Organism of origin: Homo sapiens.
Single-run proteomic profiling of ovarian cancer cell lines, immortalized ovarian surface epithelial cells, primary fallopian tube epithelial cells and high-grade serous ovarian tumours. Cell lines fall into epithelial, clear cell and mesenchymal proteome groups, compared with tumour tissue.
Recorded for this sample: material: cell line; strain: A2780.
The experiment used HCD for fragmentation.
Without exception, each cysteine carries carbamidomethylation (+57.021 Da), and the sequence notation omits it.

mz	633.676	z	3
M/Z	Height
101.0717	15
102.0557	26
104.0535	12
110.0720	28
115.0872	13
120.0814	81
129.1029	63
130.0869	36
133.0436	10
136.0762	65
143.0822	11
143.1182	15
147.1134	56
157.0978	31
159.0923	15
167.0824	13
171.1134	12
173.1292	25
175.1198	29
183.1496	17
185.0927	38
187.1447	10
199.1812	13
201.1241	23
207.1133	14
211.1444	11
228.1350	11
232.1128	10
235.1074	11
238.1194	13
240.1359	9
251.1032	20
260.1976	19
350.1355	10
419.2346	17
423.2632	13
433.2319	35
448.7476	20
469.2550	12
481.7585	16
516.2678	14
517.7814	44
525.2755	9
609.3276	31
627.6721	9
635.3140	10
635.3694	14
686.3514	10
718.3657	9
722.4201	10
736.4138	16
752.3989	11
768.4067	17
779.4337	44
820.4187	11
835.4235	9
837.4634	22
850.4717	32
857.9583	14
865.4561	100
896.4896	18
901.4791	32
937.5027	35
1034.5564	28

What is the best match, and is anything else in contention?
PSQRPLGEPSAGLGEYLK [0.99]

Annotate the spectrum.
147.1134 = y1; 260.1976 = y2; 423.2632 = y3; 609.3276 = y5; 779.4337 = y7; 850.4717 = y8; 937.5027 = y9; 1034.5564 = y10; 517.7814 = y10²⁺; 857.9583 = y16²⁺; 901.4791 = y17²⁺; 185.0927 = b2; 469.2550 = b4; 736.4138 = b7; 865.4561 = b8; 433.2319 = b8²⁺; 481.7585 = b9²⁺; 525.2755 = b10²⁺; 820.4187 = b16²⁺; 129.1029 = y1-H2O; 130.0869 = y1-NH3; 167.0824 = b2-H2O; 516.2678 = b10-H2O²⁺; 157.0978 = a2; 837.4634 = a8; 627.6721 = parent-H2O³⁺; 143.1182 = LG-CO internal; 171.1134 = LG internal; 183.1496 = PL-CO internal; 211.1444 = PL internal; 228.1350 = GLG internal; 350.1355 = GEY internal; 101.0717 = imm. Q; 102.0557 = imm. E; 136.0762 = imm. Y

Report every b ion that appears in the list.
b2, b4, b7, b8, b9, b10 and b16.